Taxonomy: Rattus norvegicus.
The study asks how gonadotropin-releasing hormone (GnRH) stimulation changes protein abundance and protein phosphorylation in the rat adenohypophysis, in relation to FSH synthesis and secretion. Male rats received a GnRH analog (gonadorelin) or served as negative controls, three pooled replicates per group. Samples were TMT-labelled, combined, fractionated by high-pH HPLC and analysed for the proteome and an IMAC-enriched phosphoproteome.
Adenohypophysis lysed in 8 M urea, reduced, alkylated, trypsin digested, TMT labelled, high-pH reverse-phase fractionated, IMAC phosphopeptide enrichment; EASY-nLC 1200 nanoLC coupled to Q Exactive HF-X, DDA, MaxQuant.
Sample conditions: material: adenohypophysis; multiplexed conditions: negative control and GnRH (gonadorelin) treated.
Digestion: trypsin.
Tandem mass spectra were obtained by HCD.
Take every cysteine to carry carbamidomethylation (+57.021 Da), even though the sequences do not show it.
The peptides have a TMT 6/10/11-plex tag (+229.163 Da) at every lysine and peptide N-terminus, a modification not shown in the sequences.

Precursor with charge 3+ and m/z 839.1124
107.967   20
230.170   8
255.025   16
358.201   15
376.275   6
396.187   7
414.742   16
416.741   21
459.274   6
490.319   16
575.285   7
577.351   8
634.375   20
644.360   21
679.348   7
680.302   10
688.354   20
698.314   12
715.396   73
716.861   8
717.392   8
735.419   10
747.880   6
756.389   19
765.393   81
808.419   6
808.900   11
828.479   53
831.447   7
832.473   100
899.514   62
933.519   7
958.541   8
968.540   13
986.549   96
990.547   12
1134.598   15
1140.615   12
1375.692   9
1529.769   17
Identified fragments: 230.170 tag ion | 376.275 y1 | 396.187 int. PGPGS | 416.741 y7(2+) | 459.274 b3 | 490.319 y3 | 577.351 y4 | 634.375 y5 | 644.360 b6 | 679.348 y14-18(2+) | 688.354 y14(2+) | 715.396 b7 | 716.861 y15(2+) | 735.419 y6 | 756.389 y16-18(2+) | 765.393 y16(2+) | 808.900 y17(2+) | 828.479 b8 | 832.473 y7 | 899.514 b9 | 933.519 y8 | 968.540 b10-18 | 986.549 b10 | 990.547 y9 | 1134.598 y11 | 1140.615 b12 | 1375.692 y14 | 1529.769 y16
Candidate: AASGGAALASPGPGSGSGTPTGSGGK
Probability: 0.99
Mods: only the fixed ones
Calculated monoisotopic mass: 2514.3080 Da
Precursor mass error: +2.9 ppm
Explained intensity: 85%
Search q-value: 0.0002
Species: Rattus norvegicus
Measured neutral mass: 2514.315 Da